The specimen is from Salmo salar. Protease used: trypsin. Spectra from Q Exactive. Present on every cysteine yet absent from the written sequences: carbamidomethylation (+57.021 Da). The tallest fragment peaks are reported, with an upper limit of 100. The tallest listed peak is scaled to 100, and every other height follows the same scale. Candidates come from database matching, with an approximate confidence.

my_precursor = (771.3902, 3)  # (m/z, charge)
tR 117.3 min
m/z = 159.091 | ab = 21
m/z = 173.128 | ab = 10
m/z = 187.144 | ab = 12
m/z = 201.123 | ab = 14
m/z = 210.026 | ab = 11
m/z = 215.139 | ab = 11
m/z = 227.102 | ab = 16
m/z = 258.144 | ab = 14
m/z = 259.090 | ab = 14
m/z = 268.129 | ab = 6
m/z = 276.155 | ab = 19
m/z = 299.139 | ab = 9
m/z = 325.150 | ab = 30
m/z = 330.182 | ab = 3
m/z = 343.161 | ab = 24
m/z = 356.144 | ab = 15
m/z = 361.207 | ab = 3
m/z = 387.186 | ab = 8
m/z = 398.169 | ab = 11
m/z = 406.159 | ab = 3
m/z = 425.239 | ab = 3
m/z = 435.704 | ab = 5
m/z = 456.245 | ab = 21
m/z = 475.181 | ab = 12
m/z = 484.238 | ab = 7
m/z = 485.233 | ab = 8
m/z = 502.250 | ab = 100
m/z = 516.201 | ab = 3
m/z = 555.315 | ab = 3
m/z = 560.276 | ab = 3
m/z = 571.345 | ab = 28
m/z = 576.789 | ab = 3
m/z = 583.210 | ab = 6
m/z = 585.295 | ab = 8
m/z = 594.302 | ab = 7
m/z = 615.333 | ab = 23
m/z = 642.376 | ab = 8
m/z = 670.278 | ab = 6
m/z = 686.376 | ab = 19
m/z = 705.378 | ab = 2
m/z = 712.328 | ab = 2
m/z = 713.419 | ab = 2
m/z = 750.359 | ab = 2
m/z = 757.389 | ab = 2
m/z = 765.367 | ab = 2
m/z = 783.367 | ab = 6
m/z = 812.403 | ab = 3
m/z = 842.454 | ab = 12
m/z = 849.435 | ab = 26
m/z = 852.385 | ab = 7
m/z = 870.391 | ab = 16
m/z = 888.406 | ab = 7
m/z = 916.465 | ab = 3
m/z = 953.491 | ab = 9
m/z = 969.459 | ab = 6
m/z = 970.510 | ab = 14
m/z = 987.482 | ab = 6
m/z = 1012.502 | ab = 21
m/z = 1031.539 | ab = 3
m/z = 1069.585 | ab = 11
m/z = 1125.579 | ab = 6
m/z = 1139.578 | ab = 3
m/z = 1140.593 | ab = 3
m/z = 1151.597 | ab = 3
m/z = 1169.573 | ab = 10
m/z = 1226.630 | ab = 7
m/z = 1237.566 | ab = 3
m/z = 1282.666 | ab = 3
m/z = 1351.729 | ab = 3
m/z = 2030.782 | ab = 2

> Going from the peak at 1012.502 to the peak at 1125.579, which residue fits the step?
A gap of 113.077 fits leucine or isoleucine (L/I), residue mass 113.084.

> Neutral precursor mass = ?
The neutral mass is 2311.149 Da, from (m/z − 1.00728) × 3.

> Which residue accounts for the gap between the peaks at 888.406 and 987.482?
Measured gap 99.076 versus residue mass 99.068: a match to valine (V).

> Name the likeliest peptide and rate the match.
ASGNGEATLSVVTLYYALPEEK - 0.99

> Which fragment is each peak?
173.128 is internal LS-28, 187.144 is internal TL-28, 201.123 is internal LS, 215.139 is internal TL, 227.102 is internal PE, 258.144 is y2-18, 259.090 is internal EE, 276.155 is y2, 356.144 is internal PEE, 387.186 is y3-18, 398.169 is internal YYA, 484.238 is y4-18, 502.250 is y4, 516.201 is b6, 615.333 is y5, 670.278 is b8-18, 686.376 is y6, 783.367 is b9-18, 849.435 is y7, 870.391 is b10-18, 888.406 is b10, 969.459 is b11-18, 987.482 is b11, 1012.502 is y8, 1125.579 is y9, 1169.573 is b13-18, 1226.630 is y10, 1282.666 is b14-18

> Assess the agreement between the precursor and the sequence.
The error is -4.1 ppm, given a calculated m/z of 771.3934.

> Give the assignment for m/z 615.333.
The ion observed at m/z 615.333 is y5. It represents the last 5 residues (LPEEK), charge 1+.